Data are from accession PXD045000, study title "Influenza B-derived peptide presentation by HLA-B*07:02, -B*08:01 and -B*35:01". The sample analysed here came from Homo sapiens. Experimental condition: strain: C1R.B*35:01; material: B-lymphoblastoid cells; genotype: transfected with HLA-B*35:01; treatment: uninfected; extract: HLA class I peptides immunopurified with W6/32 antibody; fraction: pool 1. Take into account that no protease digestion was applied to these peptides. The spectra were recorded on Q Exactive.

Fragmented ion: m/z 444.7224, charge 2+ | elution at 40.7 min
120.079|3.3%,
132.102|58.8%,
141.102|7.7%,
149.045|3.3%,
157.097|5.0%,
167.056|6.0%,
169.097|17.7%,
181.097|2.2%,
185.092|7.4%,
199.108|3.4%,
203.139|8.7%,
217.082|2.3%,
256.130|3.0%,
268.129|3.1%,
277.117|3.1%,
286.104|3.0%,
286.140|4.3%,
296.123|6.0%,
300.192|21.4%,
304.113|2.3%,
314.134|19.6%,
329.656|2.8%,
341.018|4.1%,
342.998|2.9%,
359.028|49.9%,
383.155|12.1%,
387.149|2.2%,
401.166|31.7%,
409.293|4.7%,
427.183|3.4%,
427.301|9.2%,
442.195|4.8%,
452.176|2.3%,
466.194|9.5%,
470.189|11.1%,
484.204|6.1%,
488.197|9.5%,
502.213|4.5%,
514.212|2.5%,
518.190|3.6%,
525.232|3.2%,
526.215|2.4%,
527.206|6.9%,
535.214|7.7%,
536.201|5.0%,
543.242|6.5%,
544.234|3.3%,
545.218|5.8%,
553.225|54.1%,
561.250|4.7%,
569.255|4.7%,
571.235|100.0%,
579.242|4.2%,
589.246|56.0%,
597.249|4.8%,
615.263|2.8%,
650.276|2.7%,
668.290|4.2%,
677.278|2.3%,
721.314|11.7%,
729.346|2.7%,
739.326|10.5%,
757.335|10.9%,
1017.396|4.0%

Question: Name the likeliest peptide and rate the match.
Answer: SPTDSTPAL
Reliability: firm, 98%

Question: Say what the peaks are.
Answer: y1 at 132.102 | internal PA-28 at 141.102 | a2 at 157.097 | internal PA at 169.097 | internal PT-18 at 181.097 | b2 at 185.092 | internal PT at 199.108 | y2 at 203.139 | internal TD at 217.082 | b3-18 at 268.129 | internal TDS-18 at 286.104 | b3 at 286.140 | internal PTD-18 at 296.123 | y3 at 300.192 | internal TDS at 304.113 | internal PTD at 314.134 | b4-18 at 383.155 | b4 at 401.166 | b5-18 at 470.189 | b5 at 488.197 | internal PTDST at 502.213 | a6 at 561.250 | b6-18 at 571.235 | b6 at 589.246 | b7-18 at 668.290 | a8 at 729.346 | b8-18 at 739.326 | b8 at 757.335

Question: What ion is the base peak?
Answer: Ion: b6-18. m/z: 571.235. Corresponds to the first 6 residues (SPTDST), charge 1+ after loss of water.

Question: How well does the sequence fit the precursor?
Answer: The theoretical m/z is 444.7191, which gives an error of +7.4 ppm.

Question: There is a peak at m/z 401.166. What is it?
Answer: The ion b4 accounts for m/z 401.166: the first 4 residues (SPTD), charge 1+.

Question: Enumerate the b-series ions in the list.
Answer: b2, b3, b4, b5, b6 and b8.